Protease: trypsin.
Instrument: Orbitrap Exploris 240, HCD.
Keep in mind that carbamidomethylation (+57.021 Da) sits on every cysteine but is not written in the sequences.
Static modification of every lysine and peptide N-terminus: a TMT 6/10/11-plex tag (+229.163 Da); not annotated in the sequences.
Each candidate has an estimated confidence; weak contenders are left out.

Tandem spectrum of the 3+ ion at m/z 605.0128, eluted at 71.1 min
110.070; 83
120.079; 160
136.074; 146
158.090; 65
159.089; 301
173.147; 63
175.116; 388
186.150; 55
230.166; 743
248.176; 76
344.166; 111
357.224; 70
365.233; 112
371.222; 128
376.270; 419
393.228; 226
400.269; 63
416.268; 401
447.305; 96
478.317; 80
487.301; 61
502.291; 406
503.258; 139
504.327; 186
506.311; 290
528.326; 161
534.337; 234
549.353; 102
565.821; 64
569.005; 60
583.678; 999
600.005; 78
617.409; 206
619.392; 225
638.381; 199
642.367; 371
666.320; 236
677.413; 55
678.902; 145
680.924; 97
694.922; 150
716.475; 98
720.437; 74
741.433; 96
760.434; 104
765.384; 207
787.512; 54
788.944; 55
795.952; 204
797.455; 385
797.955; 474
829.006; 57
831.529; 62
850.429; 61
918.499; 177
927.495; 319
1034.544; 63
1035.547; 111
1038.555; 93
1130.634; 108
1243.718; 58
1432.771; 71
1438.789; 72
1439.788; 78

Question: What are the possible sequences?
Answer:
1) YLLTM[Oxidation]DKLWR (confidence 0.99)

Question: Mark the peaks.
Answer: y1 at 175.116; y4 at 831.529; y4++ at 416.268; b1 at 393.228; b2 at 506.311; b3 at 619.392; b4 at 720.437; y1-NH3 at 158.090; y2-NH3 at 344.166; y7-CH4SO at 1130.634; y8-CH4SO at 1243.718; b6-CH4SO at 918.499; a1 at 365.233; a2 at 478.317; precursor-CH4SO+++ at 583.678; immonium Y at 136.074; immonium W at 159.089; whole tag at 230.166

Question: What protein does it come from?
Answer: SUMO-activating enzyme subunit 2 (Uba2, Q9Z1F9), residues 265 to 274.

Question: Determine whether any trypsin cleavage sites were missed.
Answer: Number missed: 1, directly after K7.

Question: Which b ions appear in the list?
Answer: b1, b2, b3 and b4.